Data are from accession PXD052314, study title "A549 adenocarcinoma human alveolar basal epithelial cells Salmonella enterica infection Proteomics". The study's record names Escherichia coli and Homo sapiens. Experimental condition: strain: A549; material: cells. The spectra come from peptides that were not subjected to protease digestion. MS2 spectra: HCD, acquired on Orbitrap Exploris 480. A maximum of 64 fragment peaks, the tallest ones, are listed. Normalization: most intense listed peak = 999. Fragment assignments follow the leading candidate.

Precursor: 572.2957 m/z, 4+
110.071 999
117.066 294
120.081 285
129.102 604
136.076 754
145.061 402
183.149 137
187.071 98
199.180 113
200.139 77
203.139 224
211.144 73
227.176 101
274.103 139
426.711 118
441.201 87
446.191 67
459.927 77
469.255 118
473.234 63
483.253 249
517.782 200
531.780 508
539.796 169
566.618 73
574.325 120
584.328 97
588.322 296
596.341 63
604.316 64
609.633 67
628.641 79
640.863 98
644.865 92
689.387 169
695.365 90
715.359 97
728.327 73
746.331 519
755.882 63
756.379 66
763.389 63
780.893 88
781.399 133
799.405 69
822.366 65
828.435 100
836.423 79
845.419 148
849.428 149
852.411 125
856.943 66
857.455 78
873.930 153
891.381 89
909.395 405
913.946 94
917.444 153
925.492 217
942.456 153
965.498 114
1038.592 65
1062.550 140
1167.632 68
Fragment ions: 110.071 [H immonium], 117.066 [a2], 136.076 [Y immonium], 145.061 [b2], 183.149 [internal PL-CO], 187.071 [internal GE], 199.180 [internal LI-CO], 200.139 [internal AK], 203.139 [y2], 211.144 [internal PL], 227.176 [internal LI], 274.103 [b3], 446.191 [b5], 459.927 [y12^3+], 640.863 [y11^2+], 689.387 [y12^2+], 728.327 [b8-H2O], 746.331 [b8], 828.435 [y14^2+], 856.943 [y15^2+], 891.381 [b9-H2O], 909.395 [b9], 917.444 [b17^2+], 1038.592 [y9], 1062.550 [y19-H2O^2+], 1167.632 [y10]
Interpretation: SGETAKGDYPLEAVRMQHLIA (99%)
Error: +2.7 ppm | Explained intensity: 50% | Bond coverage: 12 of 20 | Neutral mass: 2285.154 Da | Order not shown by the fragments: S1-G2, T4-A5, A13-Q17, H18-L19, I20-A21